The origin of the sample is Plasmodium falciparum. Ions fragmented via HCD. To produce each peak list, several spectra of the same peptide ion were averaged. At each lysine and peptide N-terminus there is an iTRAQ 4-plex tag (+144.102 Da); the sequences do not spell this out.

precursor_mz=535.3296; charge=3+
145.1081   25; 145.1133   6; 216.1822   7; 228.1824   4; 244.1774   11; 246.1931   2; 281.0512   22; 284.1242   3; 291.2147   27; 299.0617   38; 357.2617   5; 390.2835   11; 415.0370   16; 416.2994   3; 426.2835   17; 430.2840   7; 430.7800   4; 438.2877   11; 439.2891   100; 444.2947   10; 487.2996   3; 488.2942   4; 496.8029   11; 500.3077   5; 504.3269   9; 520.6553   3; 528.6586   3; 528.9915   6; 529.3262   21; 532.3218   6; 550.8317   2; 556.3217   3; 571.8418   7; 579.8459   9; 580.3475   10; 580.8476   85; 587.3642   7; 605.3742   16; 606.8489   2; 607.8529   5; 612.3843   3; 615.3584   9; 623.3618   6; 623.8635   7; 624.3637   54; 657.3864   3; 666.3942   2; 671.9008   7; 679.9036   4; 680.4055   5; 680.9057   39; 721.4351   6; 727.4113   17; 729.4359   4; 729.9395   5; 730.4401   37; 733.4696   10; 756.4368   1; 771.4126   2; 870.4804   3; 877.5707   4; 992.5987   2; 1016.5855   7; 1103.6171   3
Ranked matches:
1. VLSPADKTNVK (high, 99%)
Calculated mass: 1602.9670 Da | Matched intensity: 71% | Residues the ladder does not order: none
Labelled peaks: 145.1081 = whole tag; 216.1822 = a1; 244.1774 = b1; 284.1242 = internal-PAD; 291.2147 = y1; 357.2617 = b2; 390.2835 = y2; 416.2994 = a3; 426.2835 = b3-H2O; 430.2840 = y5-H2O(2+); 430.7800 = y5-NH3(2+); 439.2891 = y5(2+); 444.2947 = b3; 487.2996 = y3-NH3; 488.2942 = y6-NH3(2+); 496.8029 = y6(2+); 500.3077 = b7(2+); 504.3269 = y3; 529.3262 = prec-H2O(3+); 532.3218 = y7(2+); 550.8317 = b8(2+); 556.3217 = internal-PADK; 571.8418 = y8-H2O(2+); 580.8476 = y8(2+); 587.3642 = y4-H2O; 605.3742 = y4; 607.8529 = b9(2+); 612.3843 = b5; 615.3584 = y9-H2O(2+); 624.3637 = y9(2+); 657.3864 = b10(2+); 671.9008 = y10-H2O(2+); 680.9057 = y10(2+); 727.4113 = b6; 771.4126 = internal-PADKTN; 877.5707 = y5; 992.5987 = y6